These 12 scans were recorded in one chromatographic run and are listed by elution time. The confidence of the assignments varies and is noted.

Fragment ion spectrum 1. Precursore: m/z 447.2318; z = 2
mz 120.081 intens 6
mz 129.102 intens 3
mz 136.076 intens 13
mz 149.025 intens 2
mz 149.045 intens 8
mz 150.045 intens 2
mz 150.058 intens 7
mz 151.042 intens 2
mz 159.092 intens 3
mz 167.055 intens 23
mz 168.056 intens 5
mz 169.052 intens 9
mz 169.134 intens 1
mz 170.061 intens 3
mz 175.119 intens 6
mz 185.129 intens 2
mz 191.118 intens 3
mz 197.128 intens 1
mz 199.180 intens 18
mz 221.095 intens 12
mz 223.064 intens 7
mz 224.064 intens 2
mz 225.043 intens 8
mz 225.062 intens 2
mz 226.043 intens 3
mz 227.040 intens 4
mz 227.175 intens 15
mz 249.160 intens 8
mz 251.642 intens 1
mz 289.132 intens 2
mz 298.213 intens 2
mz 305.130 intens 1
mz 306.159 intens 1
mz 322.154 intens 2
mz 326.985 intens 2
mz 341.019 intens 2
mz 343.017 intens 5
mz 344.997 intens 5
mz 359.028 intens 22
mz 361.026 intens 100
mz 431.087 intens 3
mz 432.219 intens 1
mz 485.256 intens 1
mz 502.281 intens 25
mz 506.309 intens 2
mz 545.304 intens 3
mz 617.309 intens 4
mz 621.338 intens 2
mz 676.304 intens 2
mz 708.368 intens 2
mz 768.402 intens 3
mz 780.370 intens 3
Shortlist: {"IYDPVMR": "very likely, 85%"}
PTMs: none
Molecular formula: C40H64N10O11S
Matched intensity: 17%
Bond coverage: 5 of 6
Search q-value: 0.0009
Labelled peaks: {"y1+ +R": 175.119, "y2+ +M": 306.159, "y4+ +PV": 502.281, "y4++": 251.642, "y5+ +D": 617.309, "y6+ +Y": 780.370, "y2-NH3+": 289.132, "y4-NH3+": 485.256, "a2+": 249.160, "immonium Y": 136.076}

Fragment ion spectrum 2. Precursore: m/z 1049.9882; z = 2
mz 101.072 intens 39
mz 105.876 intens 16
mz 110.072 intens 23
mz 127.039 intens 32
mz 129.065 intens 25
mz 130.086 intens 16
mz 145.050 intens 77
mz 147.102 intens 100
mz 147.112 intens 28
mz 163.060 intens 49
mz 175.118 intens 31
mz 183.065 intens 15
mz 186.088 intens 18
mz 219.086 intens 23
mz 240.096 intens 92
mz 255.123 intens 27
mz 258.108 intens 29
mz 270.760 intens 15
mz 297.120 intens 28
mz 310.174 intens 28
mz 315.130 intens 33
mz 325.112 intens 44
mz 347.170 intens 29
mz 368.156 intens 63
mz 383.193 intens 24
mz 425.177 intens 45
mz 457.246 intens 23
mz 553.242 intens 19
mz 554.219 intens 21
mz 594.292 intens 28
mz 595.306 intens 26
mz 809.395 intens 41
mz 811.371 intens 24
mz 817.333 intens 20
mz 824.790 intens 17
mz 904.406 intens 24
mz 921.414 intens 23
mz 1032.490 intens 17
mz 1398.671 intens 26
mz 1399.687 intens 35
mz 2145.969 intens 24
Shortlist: {"EQQGEQGYQLQSQHFYK as its M+1 isotope": "very likely, 90%"}
PTMs: none
Molecular formula: C92H132N26O31
Matched intensity: 43%
Bond coverage: 7 of 16
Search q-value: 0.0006
Labelled peaks: {"y1+ +K": 147.112, "y2+ +Y": 310.174, "y3+ +F": 457.246, "y4+ +H": 594.292, "y6+ +SQ": 809.395, "y11+": 1398.671, "b2+ +EQ": 258.108, "y1-NH3+": 130.086, "b2-H2O+": 240.096, "b3-H2O+": 368.156, "b4-H2O+": 425.177, "b5-H2O+": 554.219, "int QGE-H2O": 297.120, "int QGE": 315.130, "immonium Q": 101.072, "immonium H": 110.072}

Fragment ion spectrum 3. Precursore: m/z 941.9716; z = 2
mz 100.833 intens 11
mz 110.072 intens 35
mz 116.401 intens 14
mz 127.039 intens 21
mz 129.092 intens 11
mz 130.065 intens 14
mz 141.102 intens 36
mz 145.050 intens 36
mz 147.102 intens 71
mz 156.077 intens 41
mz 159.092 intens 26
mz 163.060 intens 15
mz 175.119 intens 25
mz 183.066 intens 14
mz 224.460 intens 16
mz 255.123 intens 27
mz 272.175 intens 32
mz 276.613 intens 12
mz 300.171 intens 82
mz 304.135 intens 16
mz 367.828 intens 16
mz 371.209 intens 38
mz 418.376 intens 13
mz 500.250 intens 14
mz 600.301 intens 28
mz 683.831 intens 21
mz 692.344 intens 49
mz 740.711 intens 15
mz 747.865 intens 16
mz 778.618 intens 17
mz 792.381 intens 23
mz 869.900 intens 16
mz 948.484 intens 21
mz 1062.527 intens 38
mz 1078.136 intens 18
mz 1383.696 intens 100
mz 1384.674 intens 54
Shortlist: {"IWAEPSHNEETLSTLR": "very likely, 90%"}
PTMs: none
Molecular formula: C82H127N23O28
Matched intensity: 52%
Bond coverage: 7 of 15
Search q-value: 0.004
Labelled peaks: {"y1+ +R": 175.119, "y8+": 948.484, "y9+ +N": 1062.527, "y10++ +H": 600.301, "y12+ +PS": 1383.696, "y12++": 692.344, "y14++ +AE": 792.381, "b2+ +IW": 300.171, "b3+ +A": 371.209, "b4+ +E": 500.250, "y12-NH3++": 683.831, "y13-H2O++": 747.865, "a2+": 272.175, "immonium H": 110.072, "immonium W": 159.092}

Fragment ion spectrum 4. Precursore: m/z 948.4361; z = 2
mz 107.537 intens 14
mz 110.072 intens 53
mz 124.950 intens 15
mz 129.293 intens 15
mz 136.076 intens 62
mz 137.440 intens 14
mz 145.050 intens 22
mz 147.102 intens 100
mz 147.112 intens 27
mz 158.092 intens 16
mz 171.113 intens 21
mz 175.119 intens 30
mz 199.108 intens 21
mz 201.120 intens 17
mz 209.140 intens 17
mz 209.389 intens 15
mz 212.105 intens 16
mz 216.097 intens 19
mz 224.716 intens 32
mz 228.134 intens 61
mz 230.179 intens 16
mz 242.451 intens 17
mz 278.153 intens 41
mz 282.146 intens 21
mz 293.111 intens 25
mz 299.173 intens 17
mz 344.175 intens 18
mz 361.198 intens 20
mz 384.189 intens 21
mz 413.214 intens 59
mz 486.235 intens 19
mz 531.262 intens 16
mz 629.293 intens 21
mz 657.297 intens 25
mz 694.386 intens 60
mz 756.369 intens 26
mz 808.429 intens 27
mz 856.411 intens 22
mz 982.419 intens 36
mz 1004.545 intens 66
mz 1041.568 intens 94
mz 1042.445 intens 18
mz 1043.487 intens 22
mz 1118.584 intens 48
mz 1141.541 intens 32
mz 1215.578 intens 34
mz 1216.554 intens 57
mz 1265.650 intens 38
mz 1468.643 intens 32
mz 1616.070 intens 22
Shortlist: {"LNAEGGGSGAVFSEEEWR as its M+1 isotope": "likely, 80%"}
Labelled peaks: {"y1+ +R": 175.119, "y2+ +W": 361.198, "y7+": 982.419, "b2+ +LN": 228.134, "b3+ +A": 299.173, "y1-NH3+": 158.092, "y2-NH3+": 344.175, "b3-NH3+": 282.146, "b12-NH3+": 1043.487}

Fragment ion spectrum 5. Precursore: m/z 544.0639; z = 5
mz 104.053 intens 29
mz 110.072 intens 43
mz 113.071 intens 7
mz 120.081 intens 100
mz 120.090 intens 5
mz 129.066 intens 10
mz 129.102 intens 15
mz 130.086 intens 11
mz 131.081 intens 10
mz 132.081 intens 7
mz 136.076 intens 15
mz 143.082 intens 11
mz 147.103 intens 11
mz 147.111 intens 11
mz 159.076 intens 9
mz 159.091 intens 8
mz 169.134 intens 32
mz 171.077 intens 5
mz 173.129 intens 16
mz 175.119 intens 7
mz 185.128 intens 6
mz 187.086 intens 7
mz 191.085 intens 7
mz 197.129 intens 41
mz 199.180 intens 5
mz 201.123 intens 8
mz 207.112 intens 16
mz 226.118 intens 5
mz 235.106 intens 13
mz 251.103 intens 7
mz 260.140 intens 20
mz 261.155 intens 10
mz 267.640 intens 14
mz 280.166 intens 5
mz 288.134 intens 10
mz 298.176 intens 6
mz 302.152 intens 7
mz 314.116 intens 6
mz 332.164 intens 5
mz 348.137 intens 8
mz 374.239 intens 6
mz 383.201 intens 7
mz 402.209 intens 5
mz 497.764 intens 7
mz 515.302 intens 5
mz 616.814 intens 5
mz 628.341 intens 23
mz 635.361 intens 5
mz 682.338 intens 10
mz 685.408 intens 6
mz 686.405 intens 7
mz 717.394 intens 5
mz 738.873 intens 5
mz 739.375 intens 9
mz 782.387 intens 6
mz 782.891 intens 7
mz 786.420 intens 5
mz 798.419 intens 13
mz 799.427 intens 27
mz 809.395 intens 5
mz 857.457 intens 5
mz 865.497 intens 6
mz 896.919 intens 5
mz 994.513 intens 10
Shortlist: {"FSMPVTGTTDNSLMTHHAFHQLNK as its M+2 isotope": "near certain, 98%"}
PTMs: none
Molecular formula: C118H180N34O36S2
Matched intensity: 61%
Bond coverage: 12 of 23
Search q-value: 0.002
Labelled peaks: {"y1+ +K": 147.111, "y2+ +N": 261.155, "y2++": 131.081, "y3+ +L": 374.239, "y6+ +FHQ": 786.420, "y7+ +A": 857.457, "y8+ +H": 994.513, "y8++": 497.764, "y10++ +TH": 616.814, "y11++ +M": 682.338, "y12++ +L": 738.873, "y13++ +S": 782.387, "y15++ +DN": 896.919, "b2+ +FS": 235.106, "y1-H2O+": 129.102, "y1-NH3+": 130.086, "b3-H2O+": 348.137, "a2+": 207.112, "int TG": 159.076, "int PV-CO": 169.134, "int VT-CO": 173.129, "int PV": 197.129, "int VT": 201.123, "int PVT-H2O": 280.166, "int PVT": 298.176, "int SLM": 332.164, "immonium M": 104.053, "immonium H": 110.072, "immonium F": 120.081, "y12++ isotope": 739.375, "y13++ isotope": 782.891}

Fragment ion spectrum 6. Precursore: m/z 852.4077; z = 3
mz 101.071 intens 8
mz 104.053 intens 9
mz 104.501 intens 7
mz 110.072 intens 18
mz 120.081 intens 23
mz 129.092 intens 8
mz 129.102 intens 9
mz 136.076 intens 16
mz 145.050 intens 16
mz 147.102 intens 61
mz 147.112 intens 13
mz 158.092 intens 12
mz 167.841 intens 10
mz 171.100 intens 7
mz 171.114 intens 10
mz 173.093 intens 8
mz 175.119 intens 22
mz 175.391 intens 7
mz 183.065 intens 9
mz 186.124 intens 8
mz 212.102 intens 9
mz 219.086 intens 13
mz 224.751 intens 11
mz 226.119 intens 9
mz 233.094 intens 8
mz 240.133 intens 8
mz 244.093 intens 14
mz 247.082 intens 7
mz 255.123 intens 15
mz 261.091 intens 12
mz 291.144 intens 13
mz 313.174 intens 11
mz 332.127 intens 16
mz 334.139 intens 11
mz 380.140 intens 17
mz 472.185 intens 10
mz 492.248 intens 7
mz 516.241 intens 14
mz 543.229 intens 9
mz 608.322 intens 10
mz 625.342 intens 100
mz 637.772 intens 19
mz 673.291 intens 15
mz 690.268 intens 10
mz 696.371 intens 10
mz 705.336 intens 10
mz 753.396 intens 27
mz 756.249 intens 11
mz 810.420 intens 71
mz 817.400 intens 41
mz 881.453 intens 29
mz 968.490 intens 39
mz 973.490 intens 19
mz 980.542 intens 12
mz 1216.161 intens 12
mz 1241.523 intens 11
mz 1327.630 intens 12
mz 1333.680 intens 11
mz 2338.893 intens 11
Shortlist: {"MEAASAEAQAAQDAAAVSAGGAPPAGAGR as its M+1 isotope": "very likely, 90%"}
PTMs: none
Molecular formula: C103H168N34O40S
Matched intensity: 46%
Bond coverage: 10 of 28
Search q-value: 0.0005
Labelled peaks: {"y1+ +R": 175.119, "y7+": 625.342, "y7++": 313.174, "y8+ +A": 696.371, "y9+ +G": 753.396, "y10+ +G": 810.420, "y11+ +A": 881.453, "y12+ +S": 968.490, "b2+ +ME": 261.091, "b3+ +A": 332.127, "b7+": 690.268, "y1-NH3+": 158.092, "y7-NH3+": 608.322, "b5-H2O+": 472.185, "b6-H2O+": 543.229, "a2+": 233.094, "int AV": 171.114, "int GAP": 226.119, "int QD": 244.093, "immonium Q": 101.071, "immonium M": 104.053}

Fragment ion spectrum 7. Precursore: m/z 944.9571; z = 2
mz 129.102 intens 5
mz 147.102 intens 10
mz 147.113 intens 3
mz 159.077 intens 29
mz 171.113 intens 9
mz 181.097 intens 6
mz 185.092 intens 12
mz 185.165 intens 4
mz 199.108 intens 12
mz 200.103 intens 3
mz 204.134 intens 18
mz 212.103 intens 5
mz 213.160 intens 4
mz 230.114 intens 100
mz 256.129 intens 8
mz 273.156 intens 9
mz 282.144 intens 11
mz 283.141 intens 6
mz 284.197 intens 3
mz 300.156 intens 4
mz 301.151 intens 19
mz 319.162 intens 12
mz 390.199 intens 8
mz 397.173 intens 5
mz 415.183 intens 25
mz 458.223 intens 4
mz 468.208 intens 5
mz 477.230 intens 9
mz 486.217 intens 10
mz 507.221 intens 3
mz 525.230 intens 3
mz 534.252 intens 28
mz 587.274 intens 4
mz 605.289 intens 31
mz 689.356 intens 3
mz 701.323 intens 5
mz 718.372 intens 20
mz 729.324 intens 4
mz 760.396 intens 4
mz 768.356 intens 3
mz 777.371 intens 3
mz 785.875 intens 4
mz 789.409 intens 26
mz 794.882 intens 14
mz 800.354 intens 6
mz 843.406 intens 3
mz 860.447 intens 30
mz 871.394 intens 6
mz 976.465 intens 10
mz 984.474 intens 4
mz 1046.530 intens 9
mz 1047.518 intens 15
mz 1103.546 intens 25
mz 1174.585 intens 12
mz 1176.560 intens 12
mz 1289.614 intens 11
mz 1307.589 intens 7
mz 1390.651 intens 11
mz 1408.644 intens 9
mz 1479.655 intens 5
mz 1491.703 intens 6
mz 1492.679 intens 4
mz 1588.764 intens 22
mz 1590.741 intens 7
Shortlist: {"TGAAPTTDAGWAALAGSAN[+0.9840]GK": "near certain, 99%"}
PTMs: deamidation on N19
Molecular formula: C80H125N23O30
Matched intensity: 77%
Bond coverage: 19 of 20
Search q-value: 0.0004
Labelled peaks: {"y1+ +K": 147.113, "y2+ +G": 204.134, "y3+ +N[+0.9840]": 319.162, "y4+ +A": 390.199, "y5+ +S": 477.230, "y6+ +G": 534.252, "y7+ +A": 605.289, "y8+ +L": 718.372, "y9+ +A": 789.409, "y10+ +A": 860.447, "y11+ +W": 1046.530, "y12+ +G": 1103.546, "y13+ +A": 1174.585, "y14+ +D": 1289.614, "y15+ +T": 1390.651, "y16+ +T": 1491.703, "y17+ +P": 1588.764, "y17++": 794.882, "b2+ +TG": 159.077, "b3+ +A": 230.114, "b4+ +A": 301.151, "y1-H2O+": 129.102, "y7-H2O+": 587.274, "y17-H2O++": 785.875, "b3-H2O+": 212.103, "b4-H2O+": 283.141, "b9-H2O+": 768.356, "a4+": 273.156, "int PT-CO": 171.113, "int PT-H2O": 181.097, "int PT": 199.108, "int GAA": 200.103, "int PTT-H2O": 282.144, "int PTT": 300.156, "int PTTD": 415.183, "int PTTDA": 486.217}

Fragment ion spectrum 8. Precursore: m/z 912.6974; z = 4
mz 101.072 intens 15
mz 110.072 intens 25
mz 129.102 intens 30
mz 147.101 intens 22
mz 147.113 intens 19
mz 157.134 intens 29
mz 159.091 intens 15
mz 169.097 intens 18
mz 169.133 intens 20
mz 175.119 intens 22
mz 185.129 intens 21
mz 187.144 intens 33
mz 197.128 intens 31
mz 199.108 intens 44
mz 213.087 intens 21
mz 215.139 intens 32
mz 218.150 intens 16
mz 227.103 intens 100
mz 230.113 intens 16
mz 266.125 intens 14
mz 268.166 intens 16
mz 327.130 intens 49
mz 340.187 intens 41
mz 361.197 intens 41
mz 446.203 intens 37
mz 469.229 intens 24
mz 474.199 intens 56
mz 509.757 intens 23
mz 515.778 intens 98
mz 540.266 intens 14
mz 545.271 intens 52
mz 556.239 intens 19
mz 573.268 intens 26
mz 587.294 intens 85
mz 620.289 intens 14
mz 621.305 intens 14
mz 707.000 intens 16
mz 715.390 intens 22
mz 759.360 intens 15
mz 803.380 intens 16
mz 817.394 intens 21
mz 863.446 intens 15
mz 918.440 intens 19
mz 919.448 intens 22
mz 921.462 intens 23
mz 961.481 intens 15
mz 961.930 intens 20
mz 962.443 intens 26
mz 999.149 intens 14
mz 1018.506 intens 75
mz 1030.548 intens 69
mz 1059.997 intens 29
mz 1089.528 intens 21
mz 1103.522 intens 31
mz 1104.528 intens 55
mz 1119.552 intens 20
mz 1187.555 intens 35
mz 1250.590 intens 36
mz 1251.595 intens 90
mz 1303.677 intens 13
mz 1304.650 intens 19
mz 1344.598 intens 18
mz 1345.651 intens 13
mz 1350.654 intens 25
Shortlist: {"LAPELEAGGAVHQPSAPVGSSSSGGGGGSDPAFKPEWR as its M+1 isotope": "very likely, 90%"}
PTMs: none
Molecular formula: C158H240N46O54
Matched intensity: 38%
Bond coverage: 11 of 37
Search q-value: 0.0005
Labelled peaks: {"y1+ +R": 175.119, "y2+ +W": 361.197, "y4+ +PE": 587.294, "y5+ +K": 715.390, "y8+ +PAF": 1030.548, "y8++": 515.778, "y15++": 759.360, "y20++": 961.930, "y22++ +PV": 1059.997, "y22+++": 707.000, "y25++ +PSA": 1187.555, "b2+ +LA": 185.129, "b29++": 1251.595, "a2+": 157.134, "int APV": 268.166, "int PEL": 340.187, "int PELE": 469.229, "int PELEA": 540.266, "immonium Q": 101.072, "immonium H": 110.072, "immonium W": 159.091}

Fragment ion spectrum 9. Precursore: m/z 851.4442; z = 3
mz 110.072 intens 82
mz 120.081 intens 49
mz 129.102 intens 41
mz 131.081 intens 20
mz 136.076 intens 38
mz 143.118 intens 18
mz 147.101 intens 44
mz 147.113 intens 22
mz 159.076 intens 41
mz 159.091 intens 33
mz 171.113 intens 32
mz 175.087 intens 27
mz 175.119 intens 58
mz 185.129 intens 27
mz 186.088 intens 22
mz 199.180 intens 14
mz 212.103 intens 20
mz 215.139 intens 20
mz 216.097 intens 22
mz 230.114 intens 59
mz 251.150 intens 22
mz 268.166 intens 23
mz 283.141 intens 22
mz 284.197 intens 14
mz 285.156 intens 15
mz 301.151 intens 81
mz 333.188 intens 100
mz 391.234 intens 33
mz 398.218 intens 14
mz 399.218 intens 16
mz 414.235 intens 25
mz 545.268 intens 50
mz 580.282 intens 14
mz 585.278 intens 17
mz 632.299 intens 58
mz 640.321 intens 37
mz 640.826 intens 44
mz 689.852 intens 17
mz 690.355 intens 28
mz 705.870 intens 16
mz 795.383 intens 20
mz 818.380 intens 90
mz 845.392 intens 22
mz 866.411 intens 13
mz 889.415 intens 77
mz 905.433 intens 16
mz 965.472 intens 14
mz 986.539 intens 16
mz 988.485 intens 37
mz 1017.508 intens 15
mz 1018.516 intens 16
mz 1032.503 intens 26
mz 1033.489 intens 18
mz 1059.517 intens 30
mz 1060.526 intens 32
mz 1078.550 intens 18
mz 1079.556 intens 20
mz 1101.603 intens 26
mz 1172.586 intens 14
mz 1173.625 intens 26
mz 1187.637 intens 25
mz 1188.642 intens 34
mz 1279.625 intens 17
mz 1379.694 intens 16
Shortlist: {"SAAAIASAGVGHSQAVLAVAWSPDGTR as its M+2 isotope": "near certain, 99%"}
PTMs: none
Molecular formula: C110H176N34O36
Matched intensity: 59%
Bond coverage: 14 of 26
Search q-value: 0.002
Labelled peaks: {"y1+ +R": 175.119, "y3+ +GT": 333.188, "y5+ +PD": 545.268, "y6+ +S": 632.299, "y7+ +W": 818.380, "y8+ +A": 889.415, "y9+ +V": 988.485, "y10+ +A": 1059.517, "b2+ +SA": 159.076, "b3+ +A": 230.114, "b4+ +A": 301.151, "b5+ +I": 414.235, "b15++": 640.321, "b16++ +V": 689.852, "y4-NH3++": 216.097, "y22-NH3++": 1060.526, "b3-H2O+": 212.103, "b4-H2O+": 283.141, "a2+": 131.081, "int AV-CO": 143.118, "int AV": 171.113, "int AI": 185.129, "int AVL": 284.197, "int AGVG": 285.156, "immonium H": 110.072, "immonium W": 159.091, "b15++ isotope": 640.826, "b16++ isotope": 690.355}

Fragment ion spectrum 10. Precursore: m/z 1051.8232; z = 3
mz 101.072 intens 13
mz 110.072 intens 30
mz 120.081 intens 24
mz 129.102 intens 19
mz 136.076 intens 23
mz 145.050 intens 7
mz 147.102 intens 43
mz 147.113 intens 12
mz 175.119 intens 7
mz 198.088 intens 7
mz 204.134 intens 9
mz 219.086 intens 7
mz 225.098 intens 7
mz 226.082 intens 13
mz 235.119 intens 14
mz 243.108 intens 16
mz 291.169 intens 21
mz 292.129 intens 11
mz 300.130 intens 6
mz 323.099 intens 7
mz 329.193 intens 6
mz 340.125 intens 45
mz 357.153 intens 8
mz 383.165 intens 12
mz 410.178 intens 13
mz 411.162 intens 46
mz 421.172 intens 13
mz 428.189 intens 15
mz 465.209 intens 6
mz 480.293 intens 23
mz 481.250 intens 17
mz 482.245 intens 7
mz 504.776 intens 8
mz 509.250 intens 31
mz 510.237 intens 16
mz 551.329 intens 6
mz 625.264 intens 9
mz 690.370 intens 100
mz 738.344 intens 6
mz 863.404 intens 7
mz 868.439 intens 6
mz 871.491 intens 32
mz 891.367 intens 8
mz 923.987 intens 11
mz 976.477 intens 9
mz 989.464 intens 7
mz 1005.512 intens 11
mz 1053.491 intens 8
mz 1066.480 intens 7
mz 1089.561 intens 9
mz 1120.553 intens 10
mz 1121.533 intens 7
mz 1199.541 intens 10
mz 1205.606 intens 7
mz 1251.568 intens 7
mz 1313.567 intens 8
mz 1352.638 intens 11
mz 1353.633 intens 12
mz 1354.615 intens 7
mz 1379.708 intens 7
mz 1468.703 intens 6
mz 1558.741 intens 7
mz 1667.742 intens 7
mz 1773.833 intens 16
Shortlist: {"QNNAVDIYQEYFTNVTMDHTSEAPHVK as its M+2 isotope": "likely, 75%", "QNNAVDIYQEYFTN[+0.9840]VTMDHTSEAPHVK as its M+1 isotope": "long shot, 10%"}
A deamidated peptide is hard to tell from a heavier isotope of the unmodified one.
Labelled peaks under the best match: {"y1+ +K": 147.113, "y4+ +PHV": 480.293, "y5+ +A": 551.329, "y8+ +TSE": 868.439, "y9+ +H": 1005.512, "y10+ +D": 1120.553, "y11+ +M": 1251.568, "y12+ +T": 1352.638, "y18++": 1053.491, "b2+ +QN": 243.108, "b3+ +N": 357.153, "b4+ +A": 428.189, "y1-H2O+": 129.102, "y23-H2O++": 1353.633, "b2-H2O+": 225.098, "b2-NH3+": 226.082, "b3-NH3+": 340.125, "b4-H2O+": 410.178, "b4-NH3+": 411.162, "b5-H2O+": 509.250, "b5-NH3+": 510.237, "b6-NH3+": 625.264, "b7-NH3+": 738.344, "a1+": 101.072, "int PH": 235.119, "int YQ": 292.129, "int NNA": 300.130, "int YQE": 421.172, "immonium H": 110.072, "immonium F": 120.081, "immonium Y": 136.076}

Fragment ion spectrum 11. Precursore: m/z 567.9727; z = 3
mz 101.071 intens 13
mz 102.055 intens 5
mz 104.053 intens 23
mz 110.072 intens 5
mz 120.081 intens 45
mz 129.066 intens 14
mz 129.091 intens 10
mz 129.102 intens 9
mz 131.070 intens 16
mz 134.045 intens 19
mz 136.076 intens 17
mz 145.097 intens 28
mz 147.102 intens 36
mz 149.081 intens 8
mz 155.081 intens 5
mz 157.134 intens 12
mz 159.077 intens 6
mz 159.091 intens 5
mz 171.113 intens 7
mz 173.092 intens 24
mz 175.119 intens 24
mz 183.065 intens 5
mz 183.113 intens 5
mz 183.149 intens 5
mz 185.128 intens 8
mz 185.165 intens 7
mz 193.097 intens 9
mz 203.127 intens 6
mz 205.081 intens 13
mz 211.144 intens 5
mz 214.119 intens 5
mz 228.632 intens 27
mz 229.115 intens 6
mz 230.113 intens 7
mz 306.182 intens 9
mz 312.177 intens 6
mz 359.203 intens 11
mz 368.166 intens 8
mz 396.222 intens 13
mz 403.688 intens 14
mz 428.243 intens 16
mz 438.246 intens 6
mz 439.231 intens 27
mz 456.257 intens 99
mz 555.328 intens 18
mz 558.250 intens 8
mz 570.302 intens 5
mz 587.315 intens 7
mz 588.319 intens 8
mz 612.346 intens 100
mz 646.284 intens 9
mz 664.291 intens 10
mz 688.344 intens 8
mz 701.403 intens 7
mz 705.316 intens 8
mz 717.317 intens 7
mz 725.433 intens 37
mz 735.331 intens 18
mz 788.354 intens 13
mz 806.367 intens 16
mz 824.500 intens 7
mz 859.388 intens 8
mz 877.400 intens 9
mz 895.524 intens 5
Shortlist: {"TAFSDAAAAAVLGVPPSR as its M+1 isotope": "near certain, 99%"}
PTMs: none
Molecular formula: C75H121N21O24
Matched intensity: 58%
Bond coverage: 11 of 17
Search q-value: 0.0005
Labelled peaks: {"y1+ +R": 175.119, "y3+ +PS": 359.203, "y4+ +P": 456.257, "y4++": 228.632, "y5+ +V": 555.328, "y6+ +G": 612.346, "y7+ +L": 725.433, "y8+ +V": 824.500, "b2+ +TA": 173.092, "b7+": 664.291, "b8+ +A": 735.331, "b9+ +A": 806.367, "b10+ +A": 877.400, "y4-H2O+": 438.246, "y4-NH3+": 439.231, "b2-H2O+": 155.081, "b7-H2O+": 646.284, "b8-H2O+": 717.317, "b9-H2O+": 788.354, "b10-H2O+": 859.388, "a2+": 145.097, "int AV": 171.113, "int AAA": 214.119, "immonium F": 120.081}

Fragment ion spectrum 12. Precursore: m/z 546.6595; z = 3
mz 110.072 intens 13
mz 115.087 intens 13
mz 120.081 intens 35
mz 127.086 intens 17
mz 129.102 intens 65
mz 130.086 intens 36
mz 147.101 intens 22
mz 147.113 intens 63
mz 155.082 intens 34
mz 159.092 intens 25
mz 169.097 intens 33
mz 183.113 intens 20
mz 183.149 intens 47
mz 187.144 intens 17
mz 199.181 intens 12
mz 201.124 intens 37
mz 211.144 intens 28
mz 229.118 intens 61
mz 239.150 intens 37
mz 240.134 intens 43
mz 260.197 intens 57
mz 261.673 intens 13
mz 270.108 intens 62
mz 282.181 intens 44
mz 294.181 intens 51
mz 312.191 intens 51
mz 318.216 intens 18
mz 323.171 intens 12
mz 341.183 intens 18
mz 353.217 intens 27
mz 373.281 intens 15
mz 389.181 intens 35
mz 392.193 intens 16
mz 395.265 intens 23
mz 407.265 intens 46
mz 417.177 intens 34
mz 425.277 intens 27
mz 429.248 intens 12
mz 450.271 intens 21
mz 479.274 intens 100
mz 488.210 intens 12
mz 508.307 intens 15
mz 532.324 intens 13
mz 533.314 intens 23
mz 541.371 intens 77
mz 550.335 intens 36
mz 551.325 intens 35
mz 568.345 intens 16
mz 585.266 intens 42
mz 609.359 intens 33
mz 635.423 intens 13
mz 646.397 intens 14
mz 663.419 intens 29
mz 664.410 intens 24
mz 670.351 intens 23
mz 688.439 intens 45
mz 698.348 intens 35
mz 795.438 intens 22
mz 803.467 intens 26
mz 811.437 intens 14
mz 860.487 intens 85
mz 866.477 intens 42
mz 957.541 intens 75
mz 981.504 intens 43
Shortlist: {"QKPITIPGDFPAILK": "near certain, 99%"}
PTMs: none
Molecular formula: C78H128N18O20
Matched intensity: 65%
Bond coverage: 9 of 14
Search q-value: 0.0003
Labelled peaks: {"y1+ +K": 147.113, "y2+ +L": 260.197, "y3+ +I": 373.281, "y3++": 187.144, "y5+ +PA": 541.371, "y6+ +F": 688.439, "y7+ +D": 803.467, "y8+ +G": 860.487, "y9+ +P": 957.541, "y9++": 479.274, "b5+": 568.345, "y1-H2O+": 129.102, "y1-NH3+": 130.086, "b2-H2O+": 239.150, "b2-NH3+": 240.134, "b2-H2O++": 120.081, "b3-NH3++": 169.097, "b4-NH3+": 450.271, "b5-H2O+": 550.335, "b6-H2O+": 663.419, "int PG-CO": 127.086, "int PG": 155.082, "int PI-CO": 183.149, "int PI": 211.144, "int PGD": 270.108, "int PAI": 282.181, "int PIT-H2O": 294.181, "int PIT": 312.191, "int PAIL": 395.265, "int PGDF": 417.177, "int PITI": 425.277, "int FPAI": 429.248, "int PGDFPA": 585.266}

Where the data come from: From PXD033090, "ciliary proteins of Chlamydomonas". Sample organism: Chlamydomonas reinhardtii. The study asks how different transition zone proteins control the protein composition of cilia in Chlamydomonas reinhardtii. Cilia were isolated from wild type and three transition zone mutants (tctn1, cep290, nphp4) and profiled by label-free proteomics. Sample details: strain: 21gr (CC-1690, mt+); genotype: wild type; material: cilia. Proteolysis: trypsin. The fragmentation method was HCD, and the measurements were made on Q Exactive HF.